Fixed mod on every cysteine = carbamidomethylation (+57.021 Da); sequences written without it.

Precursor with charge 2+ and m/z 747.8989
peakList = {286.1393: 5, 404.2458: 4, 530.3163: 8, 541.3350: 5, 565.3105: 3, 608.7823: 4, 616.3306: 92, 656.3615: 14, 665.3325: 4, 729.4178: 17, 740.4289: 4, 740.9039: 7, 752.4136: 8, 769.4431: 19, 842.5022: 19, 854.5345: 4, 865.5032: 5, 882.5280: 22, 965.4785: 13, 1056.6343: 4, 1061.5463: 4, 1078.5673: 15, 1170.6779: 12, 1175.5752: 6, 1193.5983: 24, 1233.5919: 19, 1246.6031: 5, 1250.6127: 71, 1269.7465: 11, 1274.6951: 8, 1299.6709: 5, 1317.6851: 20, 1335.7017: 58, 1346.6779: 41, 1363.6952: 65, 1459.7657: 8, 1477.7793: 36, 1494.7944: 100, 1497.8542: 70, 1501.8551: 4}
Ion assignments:
* 530.3163 = y5
* 965.4785 = b8
* 1078.5673 = b9
* 1193.5983 = b10
* 1250.6127 = b11
* 1363.6952 = b12
* 1061.5463 = b9-NH3
* 1175.5752 = b10-H2O
* 1233.5919 = b11-NH3
* 1346.6779 = b12-NH3
* 1335.7017 = a12
* 1494.7944 = prec
* 286.1393 = int LDG
* 565.3105 = int VHK[hydroxyisobutyryl]N
Sequences that fit:
* GNQTVHK[hydroxyisobutyryl]NLDGLL (confidence 0.40)
Neutral mass: 1493.783 Da

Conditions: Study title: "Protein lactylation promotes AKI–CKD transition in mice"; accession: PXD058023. Species sampled: Mus musculus. The sample: material: kidney. Digestion of the proteins employed trypsin. The instrument used was timsTOF Pro. The software merged each recognised isotope cluster into one peak at charge 1.